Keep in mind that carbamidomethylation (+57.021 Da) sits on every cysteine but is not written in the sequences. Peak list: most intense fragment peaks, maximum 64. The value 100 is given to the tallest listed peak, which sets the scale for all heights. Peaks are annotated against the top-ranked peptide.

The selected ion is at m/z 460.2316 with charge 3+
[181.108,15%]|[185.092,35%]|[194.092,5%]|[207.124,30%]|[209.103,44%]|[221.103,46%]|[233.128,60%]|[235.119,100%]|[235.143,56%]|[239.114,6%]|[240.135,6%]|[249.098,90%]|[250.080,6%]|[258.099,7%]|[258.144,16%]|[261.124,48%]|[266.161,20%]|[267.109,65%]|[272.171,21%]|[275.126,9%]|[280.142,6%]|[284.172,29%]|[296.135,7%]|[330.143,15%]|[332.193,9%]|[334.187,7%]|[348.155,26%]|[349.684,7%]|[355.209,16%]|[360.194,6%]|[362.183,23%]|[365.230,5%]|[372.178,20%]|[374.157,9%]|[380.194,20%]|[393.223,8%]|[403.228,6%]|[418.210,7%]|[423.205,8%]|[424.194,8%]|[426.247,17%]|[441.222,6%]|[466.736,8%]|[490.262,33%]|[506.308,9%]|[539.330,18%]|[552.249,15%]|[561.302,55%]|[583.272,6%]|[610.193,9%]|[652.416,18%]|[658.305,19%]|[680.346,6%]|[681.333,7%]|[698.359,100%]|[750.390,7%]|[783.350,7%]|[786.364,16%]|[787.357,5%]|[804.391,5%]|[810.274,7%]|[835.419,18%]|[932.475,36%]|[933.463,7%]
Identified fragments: 332.19 y3 +GQK, 403.23 y4 +A, 490.26 y5 +S, 561.30 y6 +A, 698.36 y7 +H, 349.68 y7 2+, 835.42 y8 +H, 418.21 y8 2+, 932.48 y9 +P, 466.74 y9 2+, 185.09 b2 +SP, 348.16 b3 +Y, 681.33 b6 +VPH, 258.14 y2-NH3, 680.35 y7-H2O, 330.14 b3-H2O, 296.14 internal HAS, 334.19 internal VPH, 360.19 internal PYV, 372.18 internal PHH
Likeliest peptide: SPYVPHHASAGQK (prob. 99%)
Mods: none
Precursor mass error: -4.3 ppm
Share of listed intensity explained: 31%
Cleavages seen: 9 of 12
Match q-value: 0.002
Protein match: Uncharacterized protein (LMXM_27_2170, E9AZC3)
Stretches of unproven order: S1-P2, G11-K13

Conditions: The sample under study is from Leishmania mexicana MHOM/GT/2001/U1103. Sample conditions: strain: MHOM/GT/2001/U1103 Cas9 T7; material: flagellar skeletons (axonemes) of promastigotes; genotype: parental (Cas9 T7); extract: detergent- and salt-insoluble flagellar skeleton fraction. Enzyme used for proteolysis: trypsin. MS2 spectra: HCD, acquired on Q Exactive.